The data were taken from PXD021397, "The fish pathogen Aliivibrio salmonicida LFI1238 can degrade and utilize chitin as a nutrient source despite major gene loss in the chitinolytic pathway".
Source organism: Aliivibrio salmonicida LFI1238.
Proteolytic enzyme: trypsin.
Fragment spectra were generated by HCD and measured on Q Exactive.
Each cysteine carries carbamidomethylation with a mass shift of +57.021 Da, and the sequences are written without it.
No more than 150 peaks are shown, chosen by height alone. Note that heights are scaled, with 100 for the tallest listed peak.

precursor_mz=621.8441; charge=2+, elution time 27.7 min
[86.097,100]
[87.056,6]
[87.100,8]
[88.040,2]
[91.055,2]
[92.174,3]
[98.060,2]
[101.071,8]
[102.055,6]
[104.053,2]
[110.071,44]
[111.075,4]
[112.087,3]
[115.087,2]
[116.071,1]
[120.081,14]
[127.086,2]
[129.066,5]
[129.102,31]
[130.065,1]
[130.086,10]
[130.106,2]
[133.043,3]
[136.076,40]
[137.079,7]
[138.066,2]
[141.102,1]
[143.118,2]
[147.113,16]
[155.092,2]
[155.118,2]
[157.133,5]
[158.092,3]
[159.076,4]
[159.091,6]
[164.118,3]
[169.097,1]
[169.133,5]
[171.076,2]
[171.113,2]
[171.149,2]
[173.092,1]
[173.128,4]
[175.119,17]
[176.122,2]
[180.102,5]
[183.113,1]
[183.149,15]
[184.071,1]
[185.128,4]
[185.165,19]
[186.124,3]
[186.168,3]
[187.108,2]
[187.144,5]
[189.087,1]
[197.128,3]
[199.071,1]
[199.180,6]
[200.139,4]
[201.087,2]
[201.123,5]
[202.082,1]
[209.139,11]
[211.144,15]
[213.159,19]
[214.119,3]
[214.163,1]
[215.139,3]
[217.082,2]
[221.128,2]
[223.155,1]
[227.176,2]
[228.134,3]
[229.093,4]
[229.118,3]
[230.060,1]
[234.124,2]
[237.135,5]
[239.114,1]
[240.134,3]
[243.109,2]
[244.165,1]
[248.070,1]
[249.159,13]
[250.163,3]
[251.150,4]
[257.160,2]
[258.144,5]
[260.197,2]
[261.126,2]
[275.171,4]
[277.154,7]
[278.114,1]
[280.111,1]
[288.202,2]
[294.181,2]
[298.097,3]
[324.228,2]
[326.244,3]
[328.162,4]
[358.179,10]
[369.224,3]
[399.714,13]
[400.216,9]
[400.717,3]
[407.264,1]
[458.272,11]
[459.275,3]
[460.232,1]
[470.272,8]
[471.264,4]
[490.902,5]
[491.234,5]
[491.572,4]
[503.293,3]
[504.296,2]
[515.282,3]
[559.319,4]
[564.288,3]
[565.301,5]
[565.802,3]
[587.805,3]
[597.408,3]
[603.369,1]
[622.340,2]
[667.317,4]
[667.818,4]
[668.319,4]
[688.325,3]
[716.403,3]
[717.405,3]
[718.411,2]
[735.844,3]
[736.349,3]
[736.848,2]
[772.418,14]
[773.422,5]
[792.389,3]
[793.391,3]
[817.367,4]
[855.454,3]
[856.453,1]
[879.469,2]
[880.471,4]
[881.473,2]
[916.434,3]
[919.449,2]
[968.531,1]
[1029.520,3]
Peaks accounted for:
y1 +K 147.11
y2 +Q 275.17
y7 772.42
y8 +M[+15.9949] 919.45
y8^2 460.23
y10^2 +PL 565.30
b2 +LP 211.14
b3 +L 324.23
b4 +M[+15.9949] 471.26
y1-18 129.10
y1-17 130.09
y2-18 257.16
y2-17 258.14
y8-64 855.45
b4-64 407.26
a2 183.15
int(PLM[+15.9949]) 358.18
L/I immonium 86.10
Q immonium 101.07
E immonium 102.06
M immonium 104.05
L/I immonium iso1 87.10
y1-18 iso1 130.11
y10^2 iso1 565.80
y7 iso1 773.42
y8-64 iso1 856.45
Suggested sequence: LPLM[+15.9949]PLSAEQK [0.99]
Elemental formula: C55H95N13O17S
Calculated monoisotopic mass: 1241.6690 Da
Matched intensity: 34%
Precursor neutral mass: 1241.674 Da